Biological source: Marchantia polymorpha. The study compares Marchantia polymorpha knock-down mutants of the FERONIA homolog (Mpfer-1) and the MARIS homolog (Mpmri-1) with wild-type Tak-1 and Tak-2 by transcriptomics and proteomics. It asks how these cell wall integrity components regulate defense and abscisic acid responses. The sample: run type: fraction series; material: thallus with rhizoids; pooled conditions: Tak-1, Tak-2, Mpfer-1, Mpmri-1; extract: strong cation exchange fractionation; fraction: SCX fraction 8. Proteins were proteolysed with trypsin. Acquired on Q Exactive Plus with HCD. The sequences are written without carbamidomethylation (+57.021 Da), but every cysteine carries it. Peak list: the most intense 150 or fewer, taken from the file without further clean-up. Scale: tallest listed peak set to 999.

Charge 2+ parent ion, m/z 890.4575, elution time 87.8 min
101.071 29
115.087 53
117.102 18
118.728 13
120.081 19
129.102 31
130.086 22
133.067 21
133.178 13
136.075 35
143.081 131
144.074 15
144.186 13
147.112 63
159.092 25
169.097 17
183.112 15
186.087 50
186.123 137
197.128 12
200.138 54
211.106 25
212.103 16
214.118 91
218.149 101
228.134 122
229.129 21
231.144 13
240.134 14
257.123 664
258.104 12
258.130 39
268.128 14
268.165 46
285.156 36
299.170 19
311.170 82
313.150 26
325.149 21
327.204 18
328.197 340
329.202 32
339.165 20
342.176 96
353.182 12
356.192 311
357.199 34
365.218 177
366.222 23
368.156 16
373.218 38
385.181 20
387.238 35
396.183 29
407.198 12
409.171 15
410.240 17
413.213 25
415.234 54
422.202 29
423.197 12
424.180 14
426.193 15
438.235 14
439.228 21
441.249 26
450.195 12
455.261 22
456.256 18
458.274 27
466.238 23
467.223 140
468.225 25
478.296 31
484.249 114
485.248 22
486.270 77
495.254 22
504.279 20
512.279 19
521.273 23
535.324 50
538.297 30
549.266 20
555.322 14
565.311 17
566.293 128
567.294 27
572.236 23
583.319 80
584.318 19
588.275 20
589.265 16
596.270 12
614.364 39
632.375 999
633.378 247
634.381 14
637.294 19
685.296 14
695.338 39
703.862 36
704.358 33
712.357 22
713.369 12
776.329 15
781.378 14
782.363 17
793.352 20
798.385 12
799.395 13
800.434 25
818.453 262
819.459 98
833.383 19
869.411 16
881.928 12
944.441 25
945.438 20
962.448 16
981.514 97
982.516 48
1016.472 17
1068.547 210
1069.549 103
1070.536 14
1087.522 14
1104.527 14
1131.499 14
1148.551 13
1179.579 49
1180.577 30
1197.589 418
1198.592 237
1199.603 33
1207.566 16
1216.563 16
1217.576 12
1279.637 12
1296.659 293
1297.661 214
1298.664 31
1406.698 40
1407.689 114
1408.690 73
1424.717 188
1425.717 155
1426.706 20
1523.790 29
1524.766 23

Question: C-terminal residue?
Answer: K, that is, lysine.

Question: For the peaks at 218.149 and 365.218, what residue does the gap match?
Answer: That is a gap of 147.069, so it matches phenylalanine (F) (residue mass 147.068).

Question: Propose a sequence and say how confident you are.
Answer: AANVQVESYWPGLFAK (0.99)

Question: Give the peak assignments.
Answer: 101.071 -> immonium Q, 115.087 -> a2+, 120.081 -> immonium F, 129.102 -> y1-H2O+, 130.086 -> y1-NH3+, 136.075 -> immonium Y, 143.081 -> b2+, 147.112 -> y1+, 159.092 -> immonium W, 186.087 -> AN internal, 186.123 -> NV-CO internal, 200.138 -> y2-H2O+, 214.118 -> NV internal, 218.149 -> y2+, 228.134 -> VQ internal, 229.129 -> a3+, 257.123 -> b3+, 258.130 -> b3+ 13C, 268.165 -> PGL internal, 285.156 -> ANV internal, 327.204 -> VQV internal, 328.197 -> a4+, 329.202 -> a4+ 13C, 339.165 -> b4-NH3+, 342.176 -> NVQ internal, 356.192 -> b4+, 365.218 -> y3+, 366.222 -> y3+ 13C, 413.213 -> ANVQ internal, 415.234 -> PGLF internal, 456.256 -> a5+, 466.238 -> b5-H2O+, 467.223 -> b5-NH3+, 468.225 -> b5-NH3+ 13C, 478.296 -> y4+, 484.249 -> b5+, 485.248 -> b5+ 13C, 486.270 -> PGLFA internal, 535.324 -> y5+, 555.322 -> a6+, 565.311 -> b6-H2O+, 566.293 -> b6-NH3+, 567.294 -> b6-NH3+ 13C, 583.319 -> b6+, 584.318 -> b6+ 13C, 632.375 -> y6+, 633.378 -> y6+ 13C, 634.381 -> y6+ 13C2, 695.338 -> b7-NH3+, 703.862 -> y12-H2O++, 704.358 -> y12-H2O++ 13C, 712.357 -> b7+, 781.378 -> b8-H2O+, 782.363 -> b8-NH3+, 799.395 -> b8+, 818.453 -> y7+, 819.459 -> y7+ 13C, 944.441 -> b9-H2O+, 945.438 -> b9-H2O+ 13C, 962.448 -> b9+, 981.514 -> y8+, 982.516 -> y8+ 13C, 1068.547 -> y9+, 1069.549 -> y9+ 13C, 1131.499 -> b10-NH3+, 1179.579 -> y10-H2O+, 1180.577 -> y10-H2O+ 13C, 1197.589 -> y10+, 1198.592 -> y10+ 13C, 1199.603 -> y10+ 13C2, 1279.637 -> y11-NH3+, 1296.659 -> y11+, 1297.661 -> y11+ 13C, 1298.664 -> y11+ 13C2, 1406.698 -> y12-H2O+, 1407.689 -> y12-NH3+, 1408.690 -> y12-NH3+ 13C, 1424.717 -> y12+, 1425.717 -> y12+ 13C, 1523.790 -> y13+
Probably mixed in: LGYETEAFAIYDTMR [z=2] - 685.296 -> y5+, 869.411 -> y7+, 1087.522 -> y9+, 1216.563 -> y10+